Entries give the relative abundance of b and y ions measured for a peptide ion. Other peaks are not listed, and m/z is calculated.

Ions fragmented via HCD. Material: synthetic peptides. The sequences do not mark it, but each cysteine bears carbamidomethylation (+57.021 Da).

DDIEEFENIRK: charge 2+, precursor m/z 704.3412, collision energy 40
1177.6212 (7) = y9 | 1064.5371 (77) = y8 | 935.4945 (78) = y7 | 806.4519 (92) = y6 | 659.3835 (53) = y5 |
602.2304 (2) = b5 | 532.7722 (3) = y8^2 | 530.3409 (52) = y4 | 473.1878 (12) = b4 | 468.2509 (2) = y7^2 |
416.2980 (18) = y3 | 403.7296 (6) = y6^2 | 344.1452 (41) = b3 | 303.2139 (31) = y2 | 231.0612 (100) = b2 |
147.1128 (12) = y1

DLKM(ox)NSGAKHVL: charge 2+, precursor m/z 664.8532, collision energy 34
972.4931 (51) = y9 | 961.4772 (28) = b9 | 825.4577 (44) = y8 | 711.4148 (33) = y7 | 599.3058 (69) = b11^2 |
550.7977 (80) = y10^2 | 549.7717 (36) = b10^2 | 504.2487 (20) = b4 | 368.2292 (100) = y3 | 357.2133 (26) = b3 |
231.1703 (39) = y2

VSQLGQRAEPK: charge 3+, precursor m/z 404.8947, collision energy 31
898.5105 (28) = y8 | 785.4265 (30) = y7 | 728.4050 (6) = y6 | 557.3042 (100) = y10^2 | 513.7881 (23) = y9^2 |
449.7589 (21) = y8^2 | 393.2169 (17) = y7^2 | 244.1656 (89) = y2 | 187.1077 (11) = b2 | 147.1128 (29) = y1

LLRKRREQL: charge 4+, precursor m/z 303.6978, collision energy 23
412.2905 (3) = b6^2 | 366.9000 (100) = y8^3 | 360.8965 (41) = b8^3 | 329.2053 (30) = y7^3 | 318.2103 (12) = b7^3 |
132.1019 (2) = y1

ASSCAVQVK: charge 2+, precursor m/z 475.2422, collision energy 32
791.4080 (58) = y7 | 704.3760 (35) = y6 | 544.3453 (100) = y5 | 473.3082 (40) = y4 | 396.2076 (5) = y7^2 |
374.2398 (37) = y3 | 352.6916 (17) = y6^2 | 246.1812 (35) = y2 | 159.0764 (41) = b2 | 147.1128 (50) = y1

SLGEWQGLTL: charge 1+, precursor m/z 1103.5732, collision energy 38
758.3468 (14) = b7 | 701.3253 (14) = b6 | 573.2667 (31) = b5 | 387.1874 (58) = b4 | 258.1448 (95) = b3 |
233.1496 (33) = y2 | 201.1234 (100) = b2 | 132.1019 (4) = y1

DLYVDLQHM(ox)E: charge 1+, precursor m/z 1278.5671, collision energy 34
1050.4561 (4) = y8 | 984.4785 (26) = b8 | 847.4196 (10) = b7 | 788.3243 (12) = y6 | 719.3610 (28) = b6 |
673.2974 (13) = y5 | 606.2770 (39) = b5 | 560.2133 (8) = y4 | 491.2500 (29) = b4 | 432.1548 (100) = y3 |
392.1816 (69) = b3 | 295.0958 (22) = y2 | 229.1183 (22) = b2 | 148.0604 (1) = y1

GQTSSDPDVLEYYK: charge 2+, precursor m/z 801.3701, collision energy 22
1455.6274 (3) = b13 | 1416.6530 (65) = y12 | 1315.6052 (56) = y11 | 1292.5641 (6) = b12 | 1228.5732 (44) = y10 |
1141.5411 (35) = y9 | 1129.5007 (6) = b11 | 1026.5143 (100) = y8 | 1000.4582 (6) = b10 | 929.4615 (3) = y7 |
887.3741 (9) = b9 | 814.4345 (5) = y6 | 788.3057 (1) = b8 | 772.8594 (3) = y13^2 | 715.3661 (20) = y5 |
708.8301 (39) = y12^2 | 673.2787 (1) = b7 | 658.3063 (2) = y11^2 | 614.7902 (1) = y10^2 | 602.2820 (16) = y4 |
576.2260 (23) = b6 | 571.2742 (1) = y9^2 | 513.7607 (3) = y8^2 | 473.2395 (19) = y3 | 461.1991 (5) = b5 |
374.1670 (7) = b4 | 310.1761 (14) = y2 | 287.1350 (30) = b3 | 186.0873 (56) = b2 | 147.1128 (7) = y1

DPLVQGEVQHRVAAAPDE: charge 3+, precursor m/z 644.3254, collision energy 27
1093.5385 (3) = y10 | 966.4891 (3) = b9 | 965.4799 (5) = y9 | 892.4579 (37) = b17^2 | 859.9446 (22) = y16^2 |
834.9445 (11) = b16^2 | 828.4210 (4) = y8 | 803.4026 (46) = y15^2 | 786.4181 (100) = b15^2 | 753.8684 (38) = y14^2 |
750.8995 (39) = b14^2 | 715.3810 (14) = b13^2 | 689.8391 (21) = y13^2 | 679.8624 (6) = b12^2 | 630.3282 (5) = b11^2 |
553.2980 (8) = b5 | 431.1772 (11) = y4 | 425.2395 (25) = b4 | 360.1401 (92) = y3 | 326.1711 (60) = b3 |
263.0874 (10) = y2 | 213.0870 (41) = b2 | 148.0604 (36) = y1

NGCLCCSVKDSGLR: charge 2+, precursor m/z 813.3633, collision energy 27
1451.6075 (11) = b13 | 1294.6243 (36) = y11 | 1194.4700 (56) = b10 | 1181.5402 (87) = y10 | 1021.5095 (51) = y9 |
861.4789 (40) = y8 | 774.4468 (20) = y7 | 756.3418 (73) = y13^2 | 727.8311 (59) = y12^2 | 675.3784 (51) = y6 |
647.8157 (27) = y11^2 | 605.2170 (7) = b5 | 591.2737 (26) = y10^2 | 547.2834 (43) = y5 | 445.1864 (12) = b4 |
432.2565 (100) = y4 | 345.2245 (11) = y3 | 332.1023 (60) = b3 | 175.1190 (25) = y1

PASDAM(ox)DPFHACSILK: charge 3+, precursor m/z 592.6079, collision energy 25
1072.5608 (6) = y9 | 839.8818 (60) = y15^2 | 828.4396 (9) = y7 | 815.3554 (5) = b15^2 | 804.3633 (100) = y14^2 |
760.8472 (11) = y13^2 | 758.8134 (5) = b14^2 | 703.3338 (19) = y12^2 | 702.2714 (7) = b13^2 | 667.8152 (5) = y11^2 |
620.3436 (4) = y5 | 594.2975 (4) = y10^2 | 543.2215 (6) = b10^2 | 536.7841 (66) = y9^2 | 488.2577 (2) = y8^2 |
460.3130 (2) = y4 | 442.1932 (2) = b5 | 414.7234 (13) = y7^2 | 371.1561 (10) = b4 | 260.1969 (11) = y2 |
256.1292 (8) = b3 | 187.1441 (2) = y3^2 | 169.0972 (47) = b2 | 147.1128 (18) = y1

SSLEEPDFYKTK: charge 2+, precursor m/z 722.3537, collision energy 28
1356.6682 (1) = y11 | 1297.5947 (2) = b11 | 1269.6361 (5) = y10 | 1196.5470 (1) = b10 | 1156.5521 (29) = y9 |
1068.4520 (1) = b9 | 1027.5095 (32) = y8 | 905.3887 (2) = b8 | 898.4669 (100) = y7 | 801.4141 (4) = y6 |
758.3203 (1) = b7 | 686.3872 (11) = y5 | 678.8377 (8) = y11^2 | 649.3010 (1) = b11^2 | 643.2933 (1) = b6 |
635.3217 (24) = y10^2 | 578.7797 (6) = y9^2 | 546.2406 (12) = b5 | 539.3188 (7) = y4 | 514.2584 (2) = y8^2 |
449.7371 (5) = y7^2 | 417.1980 (21) = b4 | 376.2554 (9) = y3 | 288.1554 (13) = b3 | 248.1605 (10) = y2 |
175.0713 (9) = b2 | 147.1128 (4) = y1

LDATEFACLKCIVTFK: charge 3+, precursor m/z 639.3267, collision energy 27
1515.7698 (1) = y12 | 1386.7272 (1) = y11 | 1309.5916 (1) = b11 | 1239.6588 (2) = y10 | 1168.6217 (2) = y9 |
1021.4659 (1) = b9 | 1008.5911 (2) = y8 | 908.3818 (1) = b8 | 901.9444 (66) = y15^2 | 895.5070 (3) = y7 |
885.4337 (1) = b15^2 | 844.4310 (100) = y14^2 | 808.9124 (43) = y13^2 | 767.4120 (4) = y6 | 758.3885 (39) = y12^2 |
748.3512 (1) = b7 | 693.8672 (25) = y11^2 | 677.3141 (1) = b6 | 655.2994 (1) = b11^2 | 620.3331 (9) = y10^2 |
607.3813 (1) = y5 | 584.8145 (4) = y9^2 | 575.2841 (1) = b10^2 | 530.2457 (1) = b5 | 504.7992 (1) = y8^2 |
494.2973 (2) = y4 | 448.2571 (1) = y7^2 | 401.2031 (2) = b4 | 395.2289 (5) = y3 | 300.1554 (8) = b3 |
294.1812 (4) = y2 | 229.1183 (39) = b2 | 147.1128 (2) = y1

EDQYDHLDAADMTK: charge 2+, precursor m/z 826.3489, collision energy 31
1404.5372 (15) = b12 | 1279.5624 (25) = y11 | 1273.4967 (77) = b11 | 1158.4698 (13) = b10 | 1116.4990 (43) = y10 |
1087.4327 (23) = b9 | 1016.3956 (40) = b8 | 1001.4720 (64) = y9 | 901.3687 (41) = b7 | 864.4131 (67) = y8 |
788.2845 (37) = b6 | 761.8276 (19) = y13^2 | 751.3291 (84) = y7 | 704.3141 (27) = y12^2 | 651.2256 (12) = b5 |
640.2848 (30) = y11^2 | 636.3021 (54) = y6 | 565.2650 (31) = y5 | 558.7531 (6) = y10^2 | 544.2200 (6) = b9^2 |
501.2397 (34) = y9^2 | 494.2279 (31) = y4 | 379.2010 (65) = y3 | 373.1354 (50) = b3 | 248.1605 (100) = y2 |
245.0768 (7) = b2 | 147.1128 (75) = y1